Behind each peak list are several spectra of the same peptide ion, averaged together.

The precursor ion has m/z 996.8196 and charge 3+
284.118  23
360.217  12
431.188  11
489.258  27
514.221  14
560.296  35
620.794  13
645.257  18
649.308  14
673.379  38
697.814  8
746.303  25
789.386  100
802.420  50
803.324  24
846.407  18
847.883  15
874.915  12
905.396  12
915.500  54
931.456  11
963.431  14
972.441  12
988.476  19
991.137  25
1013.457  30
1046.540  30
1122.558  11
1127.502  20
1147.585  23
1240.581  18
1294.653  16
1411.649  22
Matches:
1. LMN(deam)GNNTGPINLGNPGEFTMLELAENVK (70%)
2. LMNGNN(deam)TGPINLGNPGEFTMLELAENVK (15%)
3. LMNGN(deam)NTGPINLGNPGEFTMLELAENVK (15%)
Marked peaks (top candidate): PGE internal 284.118; y3+ 360.217; PGEF internal 431.188; y4+ 489.258; y5+ 560.296; b6+ 645.257; y6+ 673.379; b7+ 746.303; y14++ 789.386; y7+ 802.420; b8+ 803.324; y15++ 846.407; y16++ 874.915; y8+ 915.500; y17++ 931.456; y18++ 988.476; parent-NH3+++ 991.137; b10+ 1013.457; y9+ 1046.540; b11+ 1127.502; y10+ 1147.585; b12+ 1240.581; y11+ 1294.653; b14+ 1411.649

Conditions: Species of origin: Zea mays. Fragmentation mode: CID.